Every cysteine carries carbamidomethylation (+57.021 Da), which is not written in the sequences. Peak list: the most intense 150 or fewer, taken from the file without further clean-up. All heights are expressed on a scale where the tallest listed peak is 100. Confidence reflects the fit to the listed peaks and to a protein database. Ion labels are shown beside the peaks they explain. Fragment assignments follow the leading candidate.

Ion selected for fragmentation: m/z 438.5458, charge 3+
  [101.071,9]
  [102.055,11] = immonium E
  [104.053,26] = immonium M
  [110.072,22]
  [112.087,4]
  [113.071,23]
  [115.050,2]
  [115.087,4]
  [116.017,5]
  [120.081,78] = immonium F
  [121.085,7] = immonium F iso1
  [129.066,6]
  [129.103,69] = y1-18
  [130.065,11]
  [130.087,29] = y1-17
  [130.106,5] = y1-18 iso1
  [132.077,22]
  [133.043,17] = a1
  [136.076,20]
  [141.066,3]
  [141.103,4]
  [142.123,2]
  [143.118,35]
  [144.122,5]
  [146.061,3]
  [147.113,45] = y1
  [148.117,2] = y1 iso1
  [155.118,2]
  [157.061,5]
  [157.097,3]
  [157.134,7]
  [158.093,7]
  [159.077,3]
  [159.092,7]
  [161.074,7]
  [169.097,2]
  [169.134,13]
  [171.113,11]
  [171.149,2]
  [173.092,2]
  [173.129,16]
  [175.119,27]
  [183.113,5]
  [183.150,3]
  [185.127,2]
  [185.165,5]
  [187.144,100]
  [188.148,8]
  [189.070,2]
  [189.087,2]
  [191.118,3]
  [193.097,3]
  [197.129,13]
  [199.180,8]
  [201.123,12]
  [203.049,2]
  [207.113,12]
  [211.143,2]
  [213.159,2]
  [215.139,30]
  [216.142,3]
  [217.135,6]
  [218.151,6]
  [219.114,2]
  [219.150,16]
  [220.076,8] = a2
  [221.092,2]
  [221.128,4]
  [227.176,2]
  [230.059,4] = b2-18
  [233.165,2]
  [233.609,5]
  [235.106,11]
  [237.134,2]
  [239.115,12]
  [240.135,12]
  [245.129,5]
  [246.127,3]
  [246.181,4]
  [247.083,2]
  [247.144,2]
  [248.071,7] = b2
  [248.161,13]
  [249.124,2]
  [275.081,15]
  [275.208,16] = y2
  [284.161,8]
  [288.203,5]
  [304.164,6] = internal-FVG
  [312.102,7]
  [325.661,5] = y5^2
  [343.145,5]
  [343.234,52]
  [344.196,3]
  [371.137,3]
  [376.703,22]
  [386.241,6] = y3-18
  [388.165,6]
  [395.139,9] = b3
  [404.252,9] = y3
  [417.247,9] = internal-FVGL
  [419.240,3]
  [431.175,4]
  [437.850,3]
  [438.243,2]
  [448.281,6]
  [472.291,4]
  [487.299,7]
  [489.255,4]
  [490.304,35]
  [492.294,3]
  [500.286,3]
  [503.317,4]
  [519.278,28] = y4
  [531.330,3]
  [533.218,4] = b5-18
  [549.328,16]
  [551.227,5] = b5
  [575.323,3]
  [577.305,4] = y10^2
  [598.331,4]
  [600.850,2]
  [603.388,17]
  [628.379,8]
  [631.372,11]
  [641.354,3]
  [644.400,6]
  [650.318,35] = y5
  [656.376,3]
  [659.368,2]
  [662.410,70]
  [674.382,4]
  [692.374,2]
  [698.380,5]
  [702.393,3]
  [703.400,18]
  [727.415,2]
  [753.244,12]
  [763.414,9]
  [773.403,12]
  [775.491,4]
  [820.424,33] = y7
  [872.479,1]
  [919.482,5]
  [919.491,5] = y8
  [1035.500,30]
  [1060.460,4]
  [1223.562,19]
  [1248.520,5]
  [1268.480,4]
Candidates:
* CSFVGLMDEKK, probability 99%
Modified residues: only the fixed ones; Calculated monoisotopic mass: 1312.6155 Da; Mass error: +0.0 ppm; Intensity explained: 30%; Observed mass: 1312.616 Da

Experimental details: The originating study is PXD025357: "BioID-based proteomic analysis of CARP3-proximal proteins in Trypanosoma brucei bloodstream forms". This sample is of Trypanosoma brucei origin. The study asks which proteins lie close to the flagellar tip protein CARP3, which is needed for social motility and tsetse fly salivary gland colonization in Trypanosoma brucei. Sample details: material: cells; time: bloodstream form. Enzymatic digestion was performed using trypsin. Data were collected on Q Exactive. These are deconvoluted peaks, so an ion of higher charge, the precursor included, can appear at its 1+ m/z.